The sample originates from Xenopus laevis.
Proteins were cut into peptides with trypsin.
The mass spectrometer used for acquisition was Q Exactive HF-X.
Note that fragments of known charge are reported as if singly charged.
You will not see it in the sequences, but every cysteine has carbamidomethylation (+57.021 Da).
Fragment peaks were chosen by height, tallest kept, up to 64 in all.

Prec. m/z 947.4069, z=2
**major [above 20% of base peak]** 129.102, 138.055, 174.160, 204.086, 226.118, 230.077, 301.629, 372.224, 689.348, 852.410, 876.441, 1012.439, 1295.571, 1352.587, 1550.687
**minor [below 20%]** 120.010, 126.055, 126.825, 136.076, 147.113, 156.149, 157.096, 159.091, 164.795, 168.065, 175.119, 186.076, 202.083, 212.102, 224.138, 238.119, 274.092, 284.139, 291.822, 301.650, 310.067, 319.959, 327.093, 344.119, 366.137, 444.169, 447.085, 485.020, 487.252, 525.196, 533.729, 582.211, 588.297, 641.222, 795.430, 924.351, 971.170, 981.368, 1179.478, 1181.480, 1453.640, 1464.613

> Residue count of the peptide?
Length: 16 residues.

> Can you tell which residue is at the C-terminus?
Lysine, symbol K.

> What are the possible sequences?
{"NDNPTGPWCYTTDPQK": "99%"}

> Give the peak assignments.
y1-H2O at 129.10 | imm. Y at 136.08 | y1 at 147.11 | imm. W at 159.09 | a2 at 202.08 | NP internal at 212.10 | PQ internal at 226.12 | b2 at 230.08 | PW internal at 284.14 | b3-NH3 at 327.09 | b3 at 344.12 | y3 at 372.22 | PWC internal at 444.17 | y4 at 487.25 | b5-NH3 at 525.20 | b6-NH3 at 582.21 | y5 at 588.30 | y6 at 689.35 | y7 at 852.41 | y8 at 1012.44 | y10 at 1295.57 | y11 at 1352.59 | y12 at 1453.64 | y13 at 1550.69

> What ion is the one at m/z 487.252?
m/z 487.252: y4, the last 4 residues (DPQK), charge 1+.